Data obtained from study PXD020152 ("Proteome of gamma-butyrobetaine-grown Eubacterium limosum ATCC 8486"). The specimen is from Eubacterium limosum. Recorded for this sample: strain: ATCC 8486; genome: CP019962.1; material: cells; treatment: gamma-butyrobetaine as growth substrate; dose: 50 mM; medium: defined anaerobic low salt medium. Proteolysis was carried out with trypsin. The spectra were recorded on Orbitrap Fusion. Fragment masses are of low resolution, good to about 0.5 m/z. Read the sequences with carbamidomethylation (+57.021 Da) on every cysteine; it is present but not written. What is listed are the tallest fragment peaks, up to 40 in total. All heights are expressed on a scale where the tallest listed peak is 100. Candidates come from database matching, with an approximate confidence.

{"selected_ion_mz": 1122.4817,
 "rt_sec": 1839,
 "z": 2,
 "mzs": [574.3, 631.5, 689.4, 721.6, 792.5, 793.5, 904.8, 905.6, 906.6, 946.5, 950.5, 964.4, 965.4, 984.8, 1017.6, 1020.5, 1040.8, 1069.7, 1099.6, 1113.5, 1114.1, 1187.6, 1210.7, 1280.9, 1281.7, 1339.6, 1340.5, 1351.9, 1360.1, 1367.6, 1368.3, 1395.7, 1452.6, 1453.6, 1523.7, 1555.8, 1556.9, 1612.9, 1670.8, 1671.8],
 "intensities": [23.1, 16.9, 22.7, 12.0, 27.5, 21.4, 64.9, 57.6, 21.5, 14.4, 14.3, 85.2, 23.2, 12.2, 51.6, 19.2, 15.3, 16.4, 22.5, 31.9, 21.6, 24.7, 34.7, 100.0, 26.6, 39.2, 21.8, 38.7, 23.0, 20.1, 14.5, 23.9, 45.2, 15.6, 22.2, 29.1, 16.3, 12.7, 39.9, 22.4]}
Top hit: YSADHDCDYPDIAFNLAEK
Certainty: high
Calculated mass: 2242.9477 Da
Bonds covered: 9 of 18
From protein: Ribose-5-phosphate isomerase (B2M23_01950, A0AAC9QRL3)
Location: 34-52
Organism: Eubacterium limosum
Neutral mass: 2242.949 Da
Matched peaks:
ion	m/z
y6	721.6
y7	792.5
y9	1020.5
y11	1280.9
y12	1395.7
y13	1555.8
y14	1670.8
y15(2+)	904.8
b6	689.4
b8	964.4
b11	1339.6
b12	1452.6
b13	1523.7
b8-H2O	946.5
b5 or y5	574.3
precursor-H2O(2+)	1113.5
b8 M+1	965.4
y11 M+1	1281.7
b11 M+1	1340.5
b12 M+1	1453.6
y13 M+1	1556.9
y14 M+1	1671.8